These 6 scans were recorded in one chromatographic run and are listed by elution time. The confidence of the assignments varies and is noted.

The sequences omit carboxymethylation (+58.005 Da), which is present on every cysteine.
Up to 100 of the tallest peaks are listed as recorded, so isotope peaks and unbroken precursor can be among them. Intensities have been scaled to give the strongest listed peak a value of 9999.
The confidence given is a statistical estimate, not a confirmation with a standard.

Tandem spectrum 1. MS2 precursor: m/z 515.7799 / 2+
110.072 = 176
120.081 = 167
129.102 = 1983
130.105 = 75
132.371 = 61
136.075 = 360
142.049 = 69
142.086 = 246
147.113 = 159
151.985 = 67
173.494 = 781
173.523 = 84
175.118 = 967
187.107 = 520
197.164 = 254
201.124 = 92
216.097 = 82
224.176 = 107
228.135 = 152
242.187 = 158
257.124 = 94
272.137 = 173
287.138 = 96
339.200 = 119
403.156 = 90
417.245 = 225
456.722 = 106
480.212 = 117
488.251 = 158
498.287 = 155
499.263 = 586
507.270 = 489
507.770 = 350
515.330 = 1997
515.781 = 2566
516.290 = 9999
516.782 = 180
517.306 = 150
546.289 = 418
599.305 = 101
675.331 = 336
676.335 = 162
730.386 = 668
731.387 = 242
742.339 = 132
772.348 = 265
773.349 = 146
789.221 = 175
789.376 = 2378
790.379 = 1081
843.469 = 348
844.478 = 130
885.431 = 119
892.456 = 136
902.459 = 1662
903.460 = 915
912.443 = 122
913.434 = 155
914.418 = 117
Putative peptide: KLNEEIER (prob. 99%)
Matched peaks:
  175.118 y1
  417.245 y3
  546.289 y4
  675.331 y5
  789.376 y6
  902.459 y7
  242.187 b2
  287.138 y2-NH3
  772.348 y6-NH3
  885.431 y7-NH3
  224.176 b2-H2O
  339.200 b3-NH3
  507.270 precursor-NH3++
  515.781 precursor++
  228.135 int(LN)
  507.770 precursor-NH3++ 13C
  676.335 y5 13C
  773.349 y6-NH3 13C
  790.379 y6 13C
  903.460 y7 13C

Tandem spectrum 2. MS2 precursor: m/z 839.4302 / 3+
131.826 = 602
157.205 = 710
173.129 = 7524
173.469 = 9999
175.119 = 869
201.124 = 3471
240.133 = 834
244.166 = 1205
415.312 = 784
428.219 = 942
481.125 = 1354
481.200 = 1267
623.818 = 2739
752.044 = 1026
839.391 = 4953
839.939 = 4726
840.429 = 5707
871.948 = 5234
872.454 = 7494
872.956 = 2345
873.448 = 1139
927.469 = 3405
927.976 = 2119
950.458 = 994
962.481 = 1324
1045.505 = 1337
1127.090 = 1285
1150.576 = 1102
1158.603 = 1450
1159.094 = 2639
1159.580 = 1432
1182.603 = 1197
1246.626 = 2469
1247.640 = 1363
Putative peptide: TVTSGSIQPVTQAPQAGQM[Oxidation]VDTKR (prob. 60%); anything else (prob. 40%)
Matched peaks:
  175.119 y1
  1246.626 y11
  623.818 y11++
  871.948 y16++
  201.124 b2
  927.469 y17-NH3++
  428.219 b5-H2O
  1182.603 b12-NH3
  173.129 a2
  872.454 y16++ 13C
  872.956 y16++ 13C2
  927.976 y17-NH3++ 13C

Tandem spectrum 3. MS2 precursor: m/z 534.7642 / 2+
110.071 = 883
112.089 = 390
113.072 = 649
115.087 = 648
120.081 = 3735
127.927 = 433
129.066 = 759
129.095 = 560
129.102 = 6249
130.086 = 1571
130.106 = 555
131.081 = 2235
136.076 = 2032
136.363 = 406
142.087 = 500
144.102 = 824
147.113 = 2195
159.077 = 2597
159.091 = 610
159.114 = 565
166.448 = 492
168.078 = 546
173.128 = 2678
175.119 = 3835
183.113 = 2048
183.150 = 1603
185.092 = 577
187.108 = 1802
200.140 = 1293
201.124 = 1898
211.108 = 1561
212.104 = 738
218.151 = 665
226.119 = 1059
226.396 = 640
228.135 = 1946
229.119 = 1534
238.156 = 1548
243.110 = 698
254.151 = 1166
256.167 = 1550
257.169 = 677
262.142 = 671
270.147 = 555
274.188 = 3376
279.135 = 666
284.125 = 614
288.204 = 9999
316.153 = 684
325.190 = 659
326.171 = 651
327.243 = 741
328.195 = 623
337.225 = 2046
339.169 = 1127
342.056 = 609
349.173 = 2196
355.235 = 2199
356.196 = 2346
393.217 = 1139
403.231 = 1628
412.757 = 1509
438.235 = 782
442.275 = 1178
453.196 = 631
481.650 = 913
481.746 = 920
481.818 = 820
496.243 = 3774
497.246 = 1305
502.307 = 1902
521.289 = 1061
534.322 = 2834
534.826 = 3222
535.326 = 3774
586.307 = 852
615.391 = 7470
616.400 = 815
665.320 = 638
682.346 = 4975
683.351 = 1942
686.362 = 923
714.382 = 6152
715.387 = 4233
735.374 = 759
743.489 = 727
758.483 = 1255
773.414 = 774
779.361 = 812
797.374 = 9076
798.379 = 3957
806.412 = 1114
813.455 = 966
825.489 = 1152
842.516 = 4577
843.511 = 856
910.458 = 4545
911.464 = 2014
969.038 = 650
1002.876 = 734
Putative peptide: ASLDSVFSDK (prob. 99%)
Matched peaks:
  147.113 y1
  262.142 y2
  349.173 y3
  496.243 y4
  682.346 y6
  797.374 y7
  910.458 y8
  159.077 b2
  129.102 y1-H2O
  130.086 y1-NH3
  665.320 y6-NH3
  779.361 y7-H2O
  254.151 b3-H2O
  131.081 a2
  316.153 int(SLD)
  120.081 F immonium
  130.106 y1-H2O 13C
  497.246 y4 13C
  683.351 y6 13C
  798.379 y7 13C
  911.464 y8 13C
Looks chimeric with: LNQVLVDIR, charge 2, m/z 535.32; its peaks: y1 175.119, b2 228.135, y2 288.204, b3 356.196, y3 403.231, y5 615.391, y7 842.516

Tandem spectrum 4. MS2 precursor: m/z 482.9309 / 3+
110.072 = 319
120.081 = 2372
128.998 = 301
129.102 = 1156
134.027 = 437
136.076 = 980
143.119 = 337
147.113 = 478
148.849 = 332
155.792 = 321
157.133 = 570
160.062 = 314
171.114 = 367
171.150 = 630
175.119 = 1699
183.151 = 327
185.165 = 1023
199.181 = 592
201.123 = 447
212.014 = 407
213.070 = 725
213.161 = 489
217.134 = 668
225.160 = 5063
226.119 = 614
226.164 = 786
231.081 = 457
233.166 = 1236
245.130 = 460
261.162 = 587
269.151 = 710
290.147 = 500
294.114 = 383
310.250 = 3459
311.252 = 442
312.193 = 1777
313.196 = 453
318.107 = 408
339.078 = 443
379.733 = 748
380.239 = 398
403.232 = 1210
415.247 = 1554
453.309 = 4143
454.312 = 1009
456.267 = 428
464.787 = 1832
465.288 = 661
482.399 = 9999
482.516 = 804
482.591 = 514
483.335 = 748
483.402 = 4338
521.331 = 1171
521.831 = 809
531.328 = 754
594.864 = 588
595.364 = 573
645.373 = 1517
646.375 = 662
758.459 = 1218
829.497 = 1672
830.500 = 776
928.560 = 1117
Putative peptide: CPFIVALNKIDR (prob. 99%)
Matched peaks:
  175.119 y1
  290.147 y2
  403.232 y3
  531.328 y4
  645.373 y5
  758.459 y6
  379.733 y6++
  829.497 y7
  415.247 y7++
  928.560 y8
  464.787 y8++
  521.331 y9++
  594.864 y10++
  456.267 y8-NH3++
  134.027 a1
  231.081 a2
  120.081 F immonium
  380.239 y6++ 13C
  465.288 y8++ 13C
  521.831 y9++ 13C
  595.364 y10++ 13C
  646.375 y5 13C
  830.500 y7 13C

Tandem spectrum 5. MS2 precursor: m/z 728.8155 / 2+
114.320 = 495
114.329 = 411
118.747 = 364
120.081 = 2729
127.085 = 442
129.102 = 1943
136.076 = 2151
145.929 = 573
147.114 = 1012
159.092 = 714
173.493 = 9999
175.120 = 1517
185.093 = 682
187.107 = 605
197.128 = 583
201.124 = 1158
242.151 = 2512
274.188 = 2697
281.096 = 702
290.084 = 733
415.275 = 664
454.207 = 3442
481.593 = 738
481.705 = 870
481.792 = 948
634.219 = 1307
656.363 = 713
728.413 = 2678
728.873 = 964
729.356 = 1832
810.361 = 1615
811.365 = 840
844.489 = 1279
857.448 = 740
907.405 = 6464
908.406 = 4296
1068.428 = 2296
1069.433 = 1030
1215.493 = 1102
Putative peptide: GAIFCPPCYDVR (prob. 99%)
Matched peaks:
  175.120 y1
  274.188 y2
  810.361 y6
  907.405 y7
  454.207 y7++
  1215.493 y9
  242.151 b3
  1068.428 b9
  634.219 int(PPCYD)
  120.081 F immonium
  136.076 Y immonium
  811.365 y6 13C
  908.406 y7 13C
  1069.433 b9 13C

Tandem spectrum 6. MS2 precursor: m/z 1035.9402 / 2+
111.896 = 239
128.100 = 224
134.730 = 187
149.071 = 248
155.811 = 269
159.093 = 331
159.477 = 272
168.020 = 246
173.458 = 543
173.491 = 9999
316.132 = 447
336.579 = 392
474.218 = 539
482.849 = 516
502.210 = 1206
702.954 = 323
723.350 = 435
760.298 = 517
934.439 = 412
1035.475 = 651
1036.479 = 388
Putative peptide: [Gln->pyro-Glu]-QGFWEEFETLQQQECK (prob. 90%)
Matched peaks:
  934.439 y7
  316.132 b3
  502.210 b4
  760.298 b6
  159.093 W immonium

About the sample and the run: The sample was sourced from Homo sapiens. Sample details: material: immortalized podocytes, streptavidin pulldown; treatment: BioID bait Cdc42; genotype: wild type. Digestion: trypsin. Acquired on Orbitrap Fusion.